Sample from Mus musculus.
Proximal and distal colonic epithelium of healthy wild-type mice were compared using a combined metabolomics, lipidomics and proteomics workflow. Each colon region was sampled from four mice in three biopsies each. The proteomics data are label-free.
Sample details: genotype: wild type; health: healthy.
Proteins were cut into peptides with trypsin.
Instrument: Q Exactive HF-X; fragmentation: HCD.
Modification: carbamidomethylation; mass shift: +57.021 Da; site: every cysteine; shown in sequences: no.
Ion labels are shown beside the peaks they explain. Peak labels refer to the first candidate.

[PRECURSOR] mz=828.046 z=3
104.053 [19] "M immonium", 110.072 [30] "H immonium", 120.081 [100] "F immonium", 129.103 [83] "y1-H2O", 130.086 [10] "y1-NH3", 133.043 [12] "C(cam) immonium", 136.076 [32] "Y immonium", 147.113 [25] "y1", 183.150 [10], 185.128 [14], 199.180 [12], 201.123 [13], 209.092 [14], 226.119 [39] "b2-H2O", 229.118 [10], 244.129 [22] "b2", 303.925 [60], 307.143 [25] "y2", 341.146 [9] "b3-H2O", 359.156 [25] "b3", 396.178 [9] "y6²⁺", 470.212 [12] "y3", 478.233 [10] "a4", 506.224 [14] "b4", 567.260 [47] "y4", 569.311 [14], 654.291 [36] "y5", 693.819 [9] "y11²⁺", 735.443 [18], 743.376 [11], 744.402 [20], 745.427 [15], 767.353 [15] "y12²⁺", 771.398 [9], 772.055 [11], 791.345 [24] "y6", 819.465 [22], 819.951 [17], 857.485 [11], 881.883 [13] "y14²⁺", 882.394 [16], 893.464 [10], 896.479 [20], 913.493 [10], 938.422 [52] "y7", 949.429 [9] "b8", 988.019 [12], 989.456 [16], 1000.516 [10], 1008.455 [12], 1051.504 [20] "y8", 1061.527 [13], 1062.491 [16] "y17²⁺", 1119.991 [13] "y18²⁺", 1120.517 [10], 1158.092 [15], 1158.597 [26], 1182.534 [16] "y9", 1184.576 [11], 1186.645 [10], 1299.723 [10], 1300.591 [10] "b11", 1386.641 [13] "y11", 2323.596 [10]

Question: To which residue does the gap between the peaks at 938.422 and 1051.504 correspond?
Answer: Peak-to-peak difference 113.082; matches leucine or isoleucine (L/I), residue mass 113.084.

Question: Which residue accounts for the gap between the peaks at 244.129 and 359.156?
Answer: Observed 115.027, residue mass 115.027, matched to aspartate (D).

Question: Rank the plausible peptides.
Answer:
1. DKDFTLNDFGFMIFHSPYCK, probability 99%

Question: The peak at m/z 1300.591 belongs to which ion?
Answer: You are looking at b11 at m/z 1300.591, which corresponds to the first 11 residues (DKDFTLNDFGF), charge 1+.

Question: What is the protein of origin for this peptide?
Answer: Hydroxymethylglutaryl-CoA synthase, cytoplasmic (Hmgcs1, Q8JZK9), residues 250 to 269.

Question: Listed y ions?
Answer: y1, y2, y3, y4, y5, y6, y7, y8, y9, y11, y12, y14, y17 and y18.